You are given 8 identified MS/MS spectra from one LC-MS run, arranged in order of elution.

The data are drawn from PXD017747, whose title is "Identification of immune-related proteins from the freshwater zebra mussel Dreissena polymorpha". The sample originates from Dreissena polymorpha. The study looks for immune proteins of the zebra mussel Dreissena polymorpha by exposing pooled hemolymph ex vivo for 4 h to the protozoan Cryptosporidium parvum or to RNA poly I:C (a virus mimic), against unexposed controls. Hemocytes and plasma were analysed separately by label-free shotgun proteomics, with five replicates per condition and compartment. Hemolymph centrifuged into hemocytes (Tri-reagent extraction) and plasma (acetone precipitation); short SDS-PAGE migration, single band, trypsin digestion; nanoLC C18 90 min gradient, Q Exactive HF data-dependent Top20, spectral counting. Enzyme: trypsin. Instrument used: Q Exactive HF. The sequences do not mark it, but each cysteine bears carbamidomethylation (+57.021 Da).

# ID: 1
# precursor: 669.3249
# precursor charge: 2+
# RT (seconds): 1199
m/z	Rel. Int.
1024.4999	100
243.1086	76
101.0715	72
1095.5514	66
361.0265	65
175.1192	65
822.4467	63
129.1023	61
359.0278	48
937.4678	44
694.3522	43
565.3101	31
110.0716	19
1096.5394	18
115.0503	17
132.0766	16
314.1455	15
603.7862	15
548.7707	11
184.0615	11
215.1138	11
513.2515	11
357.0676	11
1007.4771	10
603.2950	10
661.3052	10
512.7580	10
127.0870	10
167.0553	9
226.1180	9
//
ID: GGQASDKENYLR
ID confidence: high
Lower-ranked matches: n/a
Mods: none
Molecular formula: C55H88N18O21
Monoisotopic mass: 1336.6371 Da
Precursor mass error: -1.4 ppm
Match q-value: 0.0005
Species: Dreissena polymorpha
Peak identities:
Imm-Q 101.0715
b2 115.0503
y1 175.1192
a3 215.1138
b3 243.1086
b4 314.1455
y8^2 512.7580
y4 565.3101
y10-H2O^2 603.2950
y10-NH3^2 603.7862
y5 694.3522
y6 822.4467
y7 937.4678
y8-NH3 1007.4771
y8 1024.4999
y9 1095.5514

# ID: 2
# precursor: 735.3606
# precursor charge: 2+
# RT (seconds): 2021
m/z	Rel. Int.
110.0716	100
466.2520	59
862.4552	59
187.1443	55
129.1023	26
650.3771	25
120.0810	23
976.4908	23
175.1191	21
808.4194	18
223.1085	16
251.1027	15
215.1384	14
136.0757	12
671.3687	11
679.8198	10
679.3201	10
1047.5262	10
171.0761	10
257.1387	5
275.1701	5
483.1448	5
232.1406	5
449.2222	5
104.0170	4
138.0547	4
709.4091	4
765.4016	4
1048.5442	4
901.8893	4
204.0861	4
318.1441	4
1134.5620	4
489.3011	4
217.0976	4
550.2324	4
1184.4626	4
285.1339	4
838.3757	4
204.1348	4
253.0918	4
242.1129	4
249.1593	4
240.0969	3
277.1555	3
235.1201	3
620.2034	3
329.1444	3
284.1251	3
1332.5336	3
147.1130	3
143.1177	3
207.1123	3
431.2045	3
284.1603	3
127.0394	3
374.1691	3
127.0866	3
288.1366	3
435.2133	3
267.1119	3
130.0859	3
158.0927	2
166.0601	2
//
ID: FSTSANPDAIPHGR
ID confidence: high
Lower-ranked matches: n/a
Mods: none
Molecular formula: C63H96N20O21
Monoisotopic mass: 1468.7059 Da
Precursor mass error: +0.5 ppm
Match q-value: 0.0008
Species: Dreissena polymorpha
Peak identities:
Imm-H 110.0716
Imm-F 120.0810
y1-NH3 158.0927
y1 175.1191
a2 207.1123
b2-H2O 217.0976
y2 232.1406
int. PH 235.1201
int. PDA 284.1251
b3-H2O 318.1441
int. TSAN 374.1691
y4-NH3 449.2222
y4 466.2520
y6 650.3771
y7 765.4016
y8 862.4552
y9 976.4908
y10 1047.5262
y11 1134.5620

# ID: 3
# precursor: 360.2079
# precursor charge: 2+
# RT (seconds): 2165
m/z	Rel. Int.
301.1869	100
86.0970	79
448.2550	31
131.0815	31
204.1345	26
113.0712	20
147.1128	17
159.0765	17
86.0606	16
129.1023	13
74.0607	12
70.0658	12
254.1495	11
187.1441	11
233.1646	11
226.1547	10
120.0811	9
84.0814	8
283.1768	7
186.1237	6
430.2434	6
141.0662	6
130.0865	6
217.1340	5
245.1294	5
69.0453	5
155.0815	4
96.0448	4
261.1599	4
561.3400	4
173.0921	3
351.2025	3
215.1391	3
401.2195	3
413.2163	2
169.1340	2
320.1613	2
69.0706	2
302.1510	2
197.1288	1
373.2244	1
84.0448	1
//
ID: GTIFPGK
ID confidence: high
Lower-ranked matches: n/a
Mods: none
Molecular formula: C34H54N8O9
Monoisotopic mass: 718.4014 Da
Precursor mass error: -0.2 ppm
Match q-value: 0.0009
Peak identities:
Imm-P 70.0658
Imm-T 74.0607
Imm-K-NH3 84.0814
Imm-L/I 86.0970
Imm-F 120.0811
y1-H2O 129.1023
y1-NH3 130.0865
a2 131.0815
b2-H2O 141.0662
y1 147.1128
int. PG 155.0815
b2 159.0765
y2-H2O 186.1237
int. TI-CO 187.1441
int. TI-H2O 197.1288
y2 204.1345
int. TI 215.1391
int. FP-CO 217.1340
int. IF-CO 233.1646
int. FP 245.1294
b3-H2O 254.1495
int. IF 261.1599
y3-H2O 283.1768
y3 301.1869
int. FPG 302.1510
prec-H2O^2 351.2025
b4-H2O 401.2195
y4-H2O 430.2434
y4 448.2550
y5 561.3400

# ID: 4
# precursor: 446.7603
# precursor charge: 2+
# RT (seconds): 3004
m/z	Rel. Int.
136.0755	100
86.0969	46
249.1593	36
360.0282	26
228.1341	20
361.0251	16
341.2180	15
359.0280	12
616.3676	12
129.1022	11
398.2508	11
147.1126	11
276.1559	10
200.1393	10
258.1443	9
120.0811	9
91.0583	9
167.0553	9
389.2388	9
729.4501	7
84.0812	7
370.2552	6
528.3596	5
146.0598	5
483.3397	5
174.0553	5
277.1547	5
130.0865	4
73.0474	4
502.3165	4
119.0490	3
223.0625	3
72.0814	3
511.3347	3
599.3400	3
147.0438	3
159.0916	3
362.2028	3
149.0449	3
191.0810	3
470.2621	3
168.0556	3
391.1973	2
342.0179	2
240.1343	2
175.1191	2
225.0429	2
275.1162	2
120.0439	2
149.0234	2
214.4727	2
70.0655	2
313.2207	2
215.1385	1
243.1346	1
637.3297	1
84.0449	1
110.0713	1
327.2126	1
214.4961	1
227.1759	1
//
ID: YLNLIEK
ID confidence: high
Lower-ranked matches: n/a
Mods: none
Molecular formula: C42H69N9O12
Monoisotopic mass: 891.5066 Da
Precursor mass error: -0.6 ppm
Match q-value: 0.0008
Peak identities:
Imm-E-H2O 84.0449
Imm-K-NH3 84.0812
Imm-L/I 86.0969
y1-H2O 129.1022
y1-NH3 130.0865
Imm-Y 136.0755
y1 147.1126
int. LN-CO 200.1393
int. IE-CO 215.1385
int. LI 227.1759
int. LN 228.1341
int. IE 243.1346
a2 249.1593
y2-H2O 258.1443
y2 276.1559
b2 277.1547
int. LNL 341.2180
y3 389.2388
b3 391.1973
int. NLIE 470.2621
y5-NH3 599.3400
y5 616.3676
y6 729.4501

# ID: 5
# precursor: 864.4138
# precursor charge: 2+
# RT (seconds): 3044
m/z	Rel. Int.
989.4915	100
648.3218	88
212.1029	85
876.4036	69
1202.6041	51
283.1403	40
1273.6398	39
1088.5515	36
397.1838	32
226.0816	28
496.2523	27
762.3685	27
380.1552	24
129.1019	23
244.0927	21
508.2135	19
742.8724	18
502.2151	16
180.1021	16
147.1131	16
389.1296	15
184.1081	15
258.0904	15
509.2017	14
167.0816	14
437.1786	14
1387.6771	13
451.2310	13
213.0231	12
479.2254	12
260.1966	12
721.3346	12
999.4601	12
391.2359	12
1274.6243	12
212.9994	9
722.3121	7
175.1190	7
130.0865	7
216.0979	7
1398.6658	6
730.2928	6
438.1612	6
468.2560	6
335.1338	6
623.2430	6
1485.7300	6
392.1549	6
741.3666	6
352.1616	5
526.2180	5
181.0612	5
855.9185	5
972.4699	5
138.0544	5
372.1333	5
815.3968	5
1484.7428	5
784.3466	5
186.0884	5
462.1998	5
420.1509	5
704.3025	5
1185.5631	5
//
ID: ENPNANVINNPCMLK
ID confidence: high
Lower-ranked matches: n/a
Mods: only the fixed ones
Molecular formula: C71H118N22O24S2
Monoisotopic mass: 1726.8131 Da
Precursor mass error: -0.0 ppm
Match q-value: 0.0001
Peak identities:
y1-H2O 129.1019
y1-NH3 130.0865
y1 147.1131
int. NP-CO 184.1081
int. NA 186.0884
int. NP 212.1029
a2 216.0979
b2-H2O 226.0816
b2 244.0927
int. PC 258.0904
y2 260.1966
int. PNA 283.1403
int. NPC 372.1333
int. PCM 389.1296
y3 391.2359
int. NPNA 397.1838
b4-H2O 437.1786
b4-NH3 438.1612
int. PNANV 496.2523
int. PCML 502.2151
b5-H2O 508.2135
b5-NH3 509.2017
b6-NH3 623.2430
y5 648.3218
b7-H2O 721.3346
b7-NH3 722.3121
y13^2 742.8724
y6 762.3685
y7 876.4036
y8-NH3 972.4699
y8 989.4915
y9 1088.5515
y10 1202.6041
y11 1273.6398
y12 1387.6771
y13 1484.7428

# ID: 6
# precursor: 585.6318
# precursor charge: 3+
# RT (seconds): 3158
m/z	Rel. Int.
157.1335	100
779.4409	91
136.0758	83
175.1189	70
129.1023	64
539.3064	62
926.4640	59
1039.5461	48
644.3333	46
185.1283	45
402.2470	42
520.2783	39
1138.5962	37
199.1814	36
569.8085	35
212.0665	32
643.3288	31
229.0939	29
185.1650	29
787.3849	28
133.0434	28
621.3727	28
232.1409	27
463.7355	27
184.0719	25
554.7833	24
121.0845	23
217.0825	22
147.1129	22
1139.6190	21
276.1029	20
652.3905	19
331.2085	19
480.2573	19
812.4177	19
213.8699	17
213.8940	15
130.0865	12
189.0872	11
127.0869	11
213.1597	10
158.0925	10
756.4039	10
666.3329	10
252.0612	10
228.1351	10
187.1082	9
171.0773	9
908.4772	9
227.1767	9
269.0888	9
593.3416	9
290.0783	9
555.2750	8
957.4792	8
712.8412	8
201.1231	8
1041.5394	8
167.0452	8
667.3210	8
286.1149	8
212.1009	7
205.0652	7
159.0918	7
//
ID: NNGM(ox)AIVLNCIHAVGR
ID confidence: high
Lower-ranked matches: n/a
Mods: oxidation on M4
Molecular formula: C72H123N25O22S2
Monoisotopic mass: 1753.8716 Da
Precursor mass error: +1.1 ppm
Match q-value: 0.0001
Species: Dreissena polymorpha
Peak identities:
Imm-C(cam) 133.0434
y1-NH3 158.0925
y1 175.1189
b2-NH3 212.0665
int. AVG 228.1351
b2 229.0939
y2 232.1409
b3-NH3 269.0888
int. GM(ox)A 276.1029
b3 286.1149
y3 331.2085
y4 402.2470
y8^2 463.7355
y9^2 520.2783
y5 539.3064
y10^2 569.8085
y6 652.3905
b13^2 712.8412
y7 812.4177
y8 926.4640
y9 1039.5461

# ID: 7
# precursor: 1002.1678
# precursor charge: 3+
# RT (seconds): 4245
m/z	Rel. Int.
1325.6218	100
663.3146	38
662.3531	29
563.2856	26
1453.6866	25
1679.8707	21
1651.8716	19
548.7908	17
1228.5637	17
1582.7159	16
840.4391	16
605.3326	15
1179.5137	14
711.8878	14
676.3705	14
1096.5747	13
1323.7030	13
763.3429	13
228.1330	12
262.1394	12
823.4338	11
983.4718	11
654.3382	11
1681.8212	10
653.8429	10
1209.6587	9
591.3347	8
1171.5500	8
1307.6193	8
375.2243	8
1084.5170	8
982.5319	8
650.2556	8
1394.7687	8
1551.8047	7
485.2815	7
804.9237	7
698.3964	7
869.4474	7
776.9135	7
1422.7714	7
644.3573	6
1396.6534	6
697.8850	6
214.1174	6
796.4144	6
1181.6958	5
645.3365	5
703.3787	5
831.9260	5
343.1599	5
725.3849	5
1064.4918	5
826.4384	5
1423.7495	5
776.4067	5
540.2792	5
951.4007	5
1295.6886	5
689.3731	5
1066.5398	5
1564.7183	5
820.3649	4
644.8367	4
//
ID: KEARPGTELNLNVEGAPGSTCFIGMLDK
ID confidence: high
Lower-ranked matches: n/a
Mods: only the fixed ones
Molecular formula: C128H210N36O43S2
Monoisotopic mass: 3003.4794 Da
Precursor mass error: +0.7 ppm
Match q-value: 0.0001
Peak identities:
int. NV 214.1174
int. LN 228.1330
y2 262.1394
int. NVE 343.1599
y3 375.2243
b4 485.2815
b10-NH3^2 540.2792
b10^2 548.7908
y5 563.2856
b11^2 605.3326
int. PGSTCF 650.2556
b12-NH3^2 653.8429
b12^2 662.3531
y12^2 663.3146
y6 676.3705
b13-NH3^2 703.3787
b13^2 711.8878
b14^2 776.4067
b14^2 isotope 776.9135
b15-NH3^2 796.4144
b15^2 804.9237
y7 823.4338
b16-NH3^2 831.9260
b16^2 840.4391
b8 869.4474
b9 982.5319
y8 983.4718
y9 1084.5170
b10 1096.5747
y10 1171.5500
b11 1209.6587
y11 1228.5637
y12-H2O 1307.6193
b12 1323.7030
y12 1325.6218
a13 1394.7687
y13 1396.6534
b13 1422.7714
y14 1453.6866
b14 1551.8047
y15-H2O 1564.7183
y15 1582.7159
a16 1651.8716
b16 1679.8707

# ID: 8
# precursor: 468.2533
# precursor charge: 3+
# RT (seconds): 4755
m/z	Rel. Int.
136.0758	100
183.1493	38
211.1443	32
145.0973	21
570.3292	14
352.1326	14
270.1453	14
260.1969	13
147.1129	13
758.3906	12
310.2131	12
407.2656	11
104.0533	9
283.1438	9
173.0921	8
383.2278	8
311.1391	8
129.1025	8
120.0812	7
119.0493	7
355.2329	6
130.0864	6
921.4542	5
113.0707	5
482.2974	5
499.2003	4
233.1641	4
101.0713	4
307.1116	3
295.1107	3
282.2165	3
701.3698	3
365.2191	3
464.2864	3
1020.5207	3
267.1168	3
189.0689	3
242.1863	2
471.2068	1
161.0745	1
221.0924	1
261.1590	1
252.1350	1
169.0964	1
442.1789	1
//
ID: TAPIVYGMYFLK
ID confidence: high
Lower-ranked matches: n/a
Mods: none
Molecular formula: C69H103N13O16S
Monoisotopic mass: 1401.7366 Da
Precursor mass error: +1.0 ppm
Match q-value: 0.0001
Peak identities:
Imm-M 104.0533
Imm-F 120.0812
y1-H2O 129.1025
y1-NH3 130.0864
Imm-Y 136.0758
a2 145.0973
y1 147.1129
int. GM-CO 161.0745
int. AP 169.0964
b2 173.0921
int. PI-CO 183.1493
int. GM 189.0689
int. PI 211.1443
int. YG 221.0924
int. FL-CO 233.1641
y2-H2O 242.1863
b3-H2O 252.1350
y2 260.1969
int. FL 261.1590
int. MY-CO 267.1168
b3 270.1453
int. YF-CO 283.1438
int. MY 295.1107
int. PIV 310.2131
int. YF 311.1391
int. YGM 352.1326
a4 355.2329
b4-H2O 365.2191
b4 383.2278
y3 407.2656
int. MYF 442.1789
b5-H2O 464.2864
b5 482.2974
int. GMYF 499.2003
y4 570.3292
y5 701.3698
y6 758.3906
y7 921.4542
y8 1020.5207